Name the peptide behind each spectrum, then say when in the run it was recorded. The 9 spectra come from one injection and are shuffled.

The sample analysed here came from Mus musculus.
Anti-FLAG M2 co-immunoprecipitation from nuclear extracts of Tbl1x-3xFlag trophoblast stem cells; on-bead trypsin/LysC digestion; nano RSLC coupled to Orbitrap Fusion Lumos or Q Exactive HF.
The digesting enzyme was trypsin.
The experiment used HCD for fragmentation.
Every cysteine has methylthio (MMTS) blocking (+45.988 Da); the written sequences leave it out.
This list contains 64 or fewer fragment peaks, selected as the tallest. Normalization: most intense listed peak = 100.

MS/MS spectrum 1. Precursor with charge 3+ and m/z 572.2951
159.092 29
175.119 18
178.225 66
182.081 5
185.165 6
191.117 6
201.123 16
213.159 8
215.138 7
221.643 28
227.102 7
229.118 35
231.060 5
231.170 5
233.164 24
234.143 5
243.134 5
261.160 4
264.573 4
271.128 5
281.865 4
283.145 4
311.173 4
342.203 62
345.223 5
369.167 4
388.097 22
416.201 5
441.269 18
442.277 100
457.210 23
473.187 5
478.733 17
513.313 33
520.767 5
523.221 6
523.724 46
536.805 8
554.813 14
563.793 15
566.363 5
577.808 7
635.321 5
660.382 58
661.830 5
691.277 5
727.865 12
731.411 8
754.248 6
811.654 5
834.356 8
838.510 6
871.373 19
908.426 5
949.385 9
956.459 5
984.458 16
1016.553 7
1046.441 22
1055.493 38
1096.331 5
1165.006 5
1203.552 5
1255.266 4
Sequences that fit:
  FLWDHGDIAFAPLGR	99%
Fragment ions: immonium W (159.092), y_1 (175.119), internal DI-CO (201.123), y_4²⁺ (221.643), internal DI (229.118), a_2 (233.164), b_2 (261.160), y_3 (345.223), y_4 (442.277), y_5 (513.313), y_6 (660.382), y_13²⁺ (727.865), b_7 (871.373), a_8 (956.459), b_8 (984.458), y_10 (1016.553), b_9 (1055.493)
RT: 156.5 min

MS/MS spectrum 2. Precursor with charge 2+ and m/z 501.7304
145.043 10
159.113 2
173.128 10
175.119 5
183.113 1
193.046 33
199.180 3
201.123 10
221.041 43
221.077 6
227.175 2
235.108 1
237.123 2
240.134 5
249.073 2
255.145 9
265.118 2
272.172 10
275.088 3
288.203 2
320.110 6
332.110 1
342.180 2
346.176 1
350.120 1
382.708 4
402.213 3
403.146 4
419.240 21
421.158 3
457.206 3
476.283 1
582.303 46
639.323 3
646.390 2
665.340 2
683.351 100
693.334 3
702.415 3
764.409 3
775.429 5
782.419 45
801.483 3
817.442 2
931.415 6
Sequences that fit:
  ACVTYFPR	99%
Fragment ions: internal VT-CO (173.128), y_1 (175.119), internal VT-H2O (183.113), a_2 (193.046), internal VT (201.123), b_2 (221.041), internal CV-CO (221.077), internal TY-CO (237.123), internal CV (249.073), y_2-NH3 (255.145), internal TY (265.118), y_2 (272.172), b_3 (320.110), internal CVT-H2O (332.110), y_5²⁺ (342.180), internal CVT (350.120), y_6-H2O²⁺ (382.708), y_3-NH3 (402.213), b_4-H2O (403.146), y_3 (419.240), b_4 (421.158), y_7-H2O²⁺ (457.206), y_4 (582.303), y_5-H2O (665.340), y_5 (683.351), y_6-H2O (764.409), y_6 (782.419), y_7 (931.415)
RT: 100.4 min

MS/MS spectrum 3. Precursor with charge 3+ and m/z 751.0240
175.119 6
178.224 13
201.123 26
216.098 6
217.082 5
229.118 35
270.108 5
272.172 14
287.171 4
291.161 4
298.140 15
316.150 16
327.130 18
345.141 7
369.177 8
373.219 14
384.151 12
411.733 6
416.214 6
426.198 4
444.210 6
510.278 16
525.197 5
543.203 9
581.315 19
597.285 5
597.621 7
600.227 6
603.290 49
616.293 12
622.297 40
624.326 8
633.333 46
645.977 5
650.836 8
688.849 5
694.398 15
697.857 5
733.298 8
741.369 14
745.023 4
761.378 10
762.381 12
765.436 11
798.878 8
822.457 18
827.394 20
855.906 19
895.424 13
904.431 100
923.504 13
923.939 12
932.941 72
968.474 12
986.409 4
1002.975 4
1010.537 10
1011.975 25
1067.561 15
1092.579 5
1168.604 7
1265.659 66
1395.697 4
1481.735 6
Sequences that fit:
  VESAGPGGDSEPTGSTGALAHTPR	99%
Fragment ions: y_1 (175.119), a_2 (201.123), internal SAG (216.098), internal ES (217.082), b_2 (229.118), y_2 (272.172), y_5²⁺ (291.161), b_3-H2O (298.140), b_3 (316.150), internal PGGD (327.130), internal ESAG (345.141), b_4-H2O (369.177), y_3 (373.219), y_8²⁺ (411.733), a_5 (416.214), b_5-H2O (426.198), b_5 (444.210), y_4 (510.278), internal PGGDSE (543.203), y_5 (581.315), y_13-H2O²⁺ (624.326), y_13²⁺ (633.333), y_21³⁺ (645.977), y_14-H2O²⁺ (688.849), y_6 (694.398), y_14²⁺ (697.857), y_15²⁺ (741.369), prec-H2O³⁺ (745.023), y_7 (765.436), y_16²⁺ (798.878), y_8 (822.457), y_17²⁺ (827.394), y_18²⁺ (855.906), y_19-H2O²⁺ (895.424), y_19²⁺ (904.431), y_9 (923.504), y_20-H2O²⁺ (923.939), y_20²⁺ (932.941), b_11 (986.409), y_22-H2O²⁺ (1002.975), y_10 (1010.537), y_22²⁺ (1011.975), y_11 (1067.561), y_12 (1168.604), y_13 (1265.659), y_15 (1481.735)
RT: 63.2 min

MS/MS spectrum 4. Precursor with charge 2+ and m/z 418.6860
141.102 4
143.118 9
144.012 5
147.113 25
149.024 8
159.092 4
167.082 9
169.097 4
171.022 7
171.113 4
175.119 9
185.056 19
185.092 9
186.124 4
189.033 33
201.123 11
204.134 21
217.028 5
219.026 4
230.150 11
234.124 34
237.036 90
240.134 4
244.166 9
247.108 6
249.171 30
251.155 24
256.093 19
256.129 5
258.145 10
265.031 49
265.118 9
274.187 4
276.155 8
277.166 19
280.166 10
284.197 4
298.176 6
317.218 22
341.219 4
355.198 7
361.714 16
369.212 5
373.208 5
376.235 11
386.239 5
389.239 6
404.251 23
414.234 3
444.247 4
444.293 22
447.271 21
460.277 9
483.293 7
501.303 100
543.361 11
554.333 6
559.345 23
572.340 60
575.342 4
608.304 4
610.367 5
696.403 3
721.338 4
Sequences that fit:
  DCAPSLGK	99%
Fragment ions: internal AP-CO (141.102), internal LG-CO (143.118), y_1 (147.113), internal PS-H2O (167.082), internal AP (169.097), internal LG (171.113), internal PS (185.092), y_2-H2O (186.124), internal SL (201.123), y_2 (204.134), a_2 (237.036), internal SLG-H2O (240.134), y_5²⁺ (251.155), internal APS (256.129), internal SLG (258.145), b_2 (265.031), internal PSL-H2O (280.166), internal PSL (298.176), y_3 (317.218), internal PSLG (355.198), internal APSL (369.212), y_4-H2O (386.239), y_4 (404.251), y_5-H2O (483.293), y_5 (501.303), y_6-H2O (554.333), y_6 (572.340), y_7 (721.338)
RT: 67.2 min

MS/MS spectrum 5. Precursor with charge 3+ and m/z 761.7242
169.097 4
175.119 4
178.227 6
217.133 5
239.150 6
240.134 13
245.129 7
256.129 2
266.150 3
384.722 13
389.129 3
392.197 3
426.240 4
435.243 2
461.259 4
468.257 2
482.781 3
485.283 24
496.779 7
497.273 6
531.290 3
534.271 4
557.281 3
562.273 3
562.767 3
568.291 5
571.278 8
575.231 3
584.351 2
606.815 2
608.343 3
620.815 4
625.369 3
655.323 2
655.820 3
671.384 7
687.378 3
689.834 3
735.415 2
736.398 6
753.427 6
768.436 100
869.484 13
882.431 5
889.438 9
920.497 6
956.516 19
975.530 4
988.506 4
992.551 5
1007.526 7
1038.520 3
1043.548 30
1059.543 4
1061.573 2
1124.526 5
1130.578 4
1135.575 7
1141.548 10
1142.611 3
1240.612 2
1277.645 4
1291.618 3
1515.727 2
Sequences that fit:
  QKPTGIGAPAACVSSTPSVPAAAR	99%
Fragment ions: b_3-NH3²⁺ (169.097), y_1 (175.119), b_2-H2O (239.150), b_2-NH3 (240.134), internal PTG (256.129), y_8²⁺ (384.722), internal PAAC (389.129), y_9-H2O²⁺ (426.240), y_9²⁺ (435.243), b_10²⁺ (461.259), y_5-NH3 (468.257), y_5 (485.283), b_11²⁺ (496.779), internal PTGIGA (497.273), b_12-H2O²⁺ (562.273), b_12-NH3²⁺ (562.767), b_12²⁺ (571.278), internal PAACVS (575.231), y_6 (584.351), b_6-NH3 (608.343), b_13²⁺ (620.815), b_6 (625.369), b_14-H2O²⁺ (655.323), b_14-NH3²⁺ (655.820), y_7 (671.384), b_8-H2O (735.415), b_8-NH3 (736.398), b_8 (753.427), y_8 (768.436), y_9 (869.484), y_10 (956.516), b_11-NH3 (975.530), b_11 (992.551), y_11 (1043.548), b_12-NH3 (1124.526), b_12 (1141.548), y_12 (1142.611), b_13 (1240.612), y_13 (1291.618), b_16 (1515.727)
RT: 100.0 min

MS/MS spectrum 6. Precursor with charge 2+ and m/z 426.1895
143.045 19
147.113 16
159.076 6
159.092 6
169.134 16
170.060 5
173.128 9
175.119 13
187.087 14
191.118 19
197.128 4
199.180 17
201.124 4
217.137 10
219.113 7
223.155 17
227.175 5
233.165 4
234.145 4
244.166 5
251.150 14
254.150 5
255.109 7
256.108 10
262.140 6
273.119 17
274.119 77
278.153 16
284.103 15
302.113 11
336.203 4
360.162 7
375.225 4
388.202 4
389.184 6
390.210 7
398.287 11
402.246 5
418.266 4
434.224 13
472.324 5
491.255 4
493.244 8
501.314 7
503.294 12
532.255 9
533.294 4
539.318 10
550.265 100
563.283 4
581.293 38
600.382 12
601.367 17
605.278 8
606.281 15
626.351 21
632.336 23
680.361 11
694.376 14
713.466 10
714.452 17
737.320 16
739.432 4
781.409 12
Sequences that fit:
  DWGSQMK	90%
Fragment ions: y_1 (147.113), immonium W (159.092), internal GSQ-H2O (255.109), internal GSQ (273.119), a_2 (274.119), y_2 (278.153), b_2-H2O (284.103), b_2 (302.113), y_6-NH3²⁺ (360.162), y_3-H2O (388.202), y_3-NH3 (389.184), y_4 (493.244), y_5-H2O (532.255), y_5 (550.265)
RT: 62.2 min

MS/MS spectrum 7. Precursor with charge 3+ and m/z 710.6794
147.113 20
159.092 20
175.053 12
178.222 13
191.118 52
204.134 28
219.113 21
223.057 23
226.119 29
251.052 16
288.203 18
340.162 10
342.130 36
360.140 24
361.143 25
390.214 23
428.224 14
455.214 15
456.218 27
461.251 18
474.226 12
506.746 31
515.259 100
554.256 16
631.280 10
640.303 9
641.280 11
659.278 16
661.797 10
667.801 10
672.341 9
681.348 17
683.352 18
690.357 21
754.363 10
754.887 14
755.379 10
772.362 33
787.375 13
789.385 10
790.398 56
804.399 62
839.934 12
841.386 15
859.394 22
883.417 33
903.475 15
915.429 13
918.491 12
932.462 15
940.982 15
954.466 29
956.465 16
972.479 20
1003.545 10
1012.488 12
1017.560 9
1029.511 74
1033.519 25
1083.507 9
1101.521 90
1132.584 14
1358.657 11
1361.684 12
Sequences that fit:
  AFSESHISLEPQNTQAWGK	99%
Fragment ions: y_1 (147.113), immonium W (159.092), a_2 (191.118), y_2 (204.134), b_2 (219.113), internal PQ (226.119), internal PQN (340.162), y_3 (390.214), y_4 (461.251), y_9-NH3²⁺ (506.746), y_9²⁺ (515.259), a_6 (631.280), internal PQNTQA (640.303), b_6 (659.278), y_6-H2O (672.341), y_6 (690.357), b_7 (772.362), y_7-NH3 (787.375), y_7 (804.399), b_8-H2O (841.386), b_8 (859.394), y_8-NH3 (915.429), y_8 (932.462), b_9-H2O (954.466), y_17²⁺ (956.465), b_9 (972.479), y_9-NH3 (1012.488), y_9 (1029.511), b_10-H2O (1083.507), b_10 (1101.521)
RT: 103.2 min

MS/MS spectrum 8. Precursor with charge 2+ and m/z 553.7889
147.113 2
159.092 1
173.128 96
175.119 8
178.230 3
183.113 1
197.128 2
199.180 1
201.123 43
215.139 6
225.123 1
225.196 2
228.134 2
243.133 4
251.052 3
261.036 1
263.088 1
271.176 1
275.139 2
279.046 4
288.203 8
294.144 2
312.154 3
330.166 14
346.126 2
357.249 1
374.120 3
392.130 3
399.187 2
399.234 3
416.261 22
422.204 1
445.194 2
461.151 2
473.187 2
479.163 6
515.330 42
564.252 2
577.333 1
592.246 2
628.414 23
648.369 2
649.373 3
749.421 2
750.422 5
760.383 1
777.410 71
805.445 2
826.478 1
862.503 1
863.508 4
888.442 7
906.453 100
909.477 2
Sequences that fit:
  SLECIVQLR	99%
Fragment ions: a_2 (173.128), y_1 (175.119), b_2-H2O (183.113), b_2 (201.123), internal LE-CO (215.139), internal LE-H2O (225.123), internal VQ (228.134), internal LE (243.133), internal EC-CO (251.052), internal EC-H2O (261.036), internal CI (263.088), y_2-NH3 (271.176), internal EC (279.046), y_2 (288.203), b_3-H2O (312.154), b_3 (330.166), internal LEC-H2O (374.120), internal LEC (392.130), y_3-NH3 (399.234), y_3 (416.261), b_4-H2O (461.151), b_4 (479.163), y_4 (515.330), a_5 (564.252), b_5 (592.246), y_5 (628.414), y_6-NH3 (760.383), y_6 (777.410), y_7-H2O (888.442), y_7 (906.453)
RT: 134.3 min

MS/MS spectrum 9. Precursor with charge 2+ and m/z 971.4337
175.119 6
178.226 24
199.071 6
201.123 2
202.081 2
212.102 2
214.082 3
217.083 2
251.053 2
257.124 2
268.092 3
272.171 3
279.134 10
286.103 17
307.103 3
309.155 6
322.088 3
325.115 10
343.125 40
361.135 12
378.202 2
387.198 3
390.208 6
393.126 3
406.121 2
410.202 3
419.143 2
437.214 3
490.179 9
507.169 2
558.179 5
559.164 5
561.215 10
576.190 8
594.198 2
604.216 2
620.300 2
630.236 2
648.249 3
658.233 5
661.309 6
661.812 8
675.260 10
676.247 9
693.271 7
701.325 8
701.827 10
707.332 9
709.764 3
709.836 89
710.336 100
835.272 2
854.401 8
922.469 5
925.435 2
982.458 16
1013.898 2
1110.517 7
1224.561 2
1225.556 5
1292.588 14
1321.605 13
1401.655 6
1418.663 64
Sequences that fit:
  (ac)-SSSGYPPNQGAFSTEQSR	99%
Fragment ions: y_1 (175.119), b_2-H2O (199.071), internal PN (212.102), b_2 (217.083), internal QGA (257.124), b_3-H2O (286.103), internal PPN (309.155), b_4-H2O (343.125), b_4 (361.135), y_3 (390.208), internal PPNQ (437.214), y_5 (620.300), y_12²⁺ (661.309), y_12²⁺ M+1 (661.812), y_13-NH3²⁺ (701.325), y_13-NH3²⁺ M+1 (701.827), y_6 (707.332), y_13²⁺ (709.836), y_13²⁺ M+1 (710.336), y_7 (854.401), y_8 (925.435), y_9 (982.458), y_10 (1110.517), y_11 (1224.561), y_12 (1321.605), y_13 (1418.663)
RT: 98.9 min